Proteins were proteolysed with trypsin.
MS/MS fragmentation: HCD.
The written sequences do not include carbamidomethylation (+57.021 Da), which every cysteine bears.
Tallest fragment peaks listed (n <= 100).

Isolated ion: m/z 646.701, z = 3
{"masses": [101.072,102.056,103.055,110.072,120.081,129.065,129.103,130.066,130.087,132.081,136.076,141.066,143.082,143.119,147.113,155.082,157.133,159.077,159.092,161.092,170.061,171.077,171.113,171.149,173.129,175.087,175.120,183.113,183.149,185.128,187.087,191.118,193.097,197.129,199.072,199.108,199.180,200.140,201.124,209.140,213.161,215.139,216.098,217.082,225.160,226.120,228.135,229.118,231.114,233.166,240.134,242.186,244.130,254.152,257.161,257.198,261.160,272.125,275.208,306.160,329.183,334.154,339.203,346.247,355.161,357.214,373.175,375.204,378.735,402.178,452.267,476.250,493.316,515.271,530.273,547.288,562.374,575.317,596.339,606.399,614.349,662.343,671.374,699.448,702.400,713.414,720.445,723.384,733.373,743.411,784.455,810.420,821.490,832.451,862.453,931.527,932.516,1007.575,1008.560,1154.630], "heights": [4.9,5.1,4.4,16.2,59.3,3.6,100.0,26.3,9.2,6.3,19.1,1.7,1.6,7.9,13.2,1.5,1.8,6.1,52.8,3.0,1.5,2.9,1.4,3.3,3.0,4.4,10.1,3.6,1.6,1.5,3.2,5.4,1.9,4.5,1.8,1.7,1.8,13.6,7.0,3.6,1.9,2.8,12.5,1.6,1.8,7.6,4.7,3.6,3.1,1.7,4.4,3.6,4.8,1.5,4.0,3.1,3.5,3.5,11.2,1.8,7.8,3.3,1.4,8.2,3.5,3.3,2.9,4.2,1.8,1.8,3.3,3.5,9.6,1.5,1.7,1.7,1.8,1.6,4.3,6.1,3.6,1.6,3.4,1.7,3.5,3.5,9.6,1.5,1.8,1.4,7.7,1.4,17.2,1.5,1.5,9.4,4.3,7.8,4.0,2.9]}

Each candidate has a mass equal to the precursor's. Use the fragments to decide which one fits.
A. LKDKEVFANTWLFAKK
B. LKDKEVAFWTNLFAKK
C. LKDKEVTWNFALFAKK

B; LKDKEVAFWTNLFAKK. Matches (b and y ions) = 13 for A, 17 for B and 11 for C.

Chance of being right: 0.99
Annotation: {"129.103": "y1-18", "120.081": "imm(F)", "159.092": "imm(W)", "821.490": "y7", "147.113": "y1", "275.208": "y2", "493.316": "y4", "720.445": "y6", "931.527": "b8", "130.087": "y1-17", "346.247": "y3", "1007.575": "y8", "329.183": "int. TNL", "784.455": "b7", "606.399": "y5", "102.056": "imm(E)", "596.339": "b5-18", "375.204": "int. NLF", "242.186": "b2", "614.349": "b5", "713.414": "b6", "355.161": "int. DKE-18", "476.250": "int. TNLF", "357.214": "b3", "257.198": "y2-18", "1154.630": "y9", "373.175": "int. DKE", "225.160": "b2-17", "402.178": "int. WTN", "832.451": "b14^2+", "723.384": "b12^2+", "339.203": "b3-18"}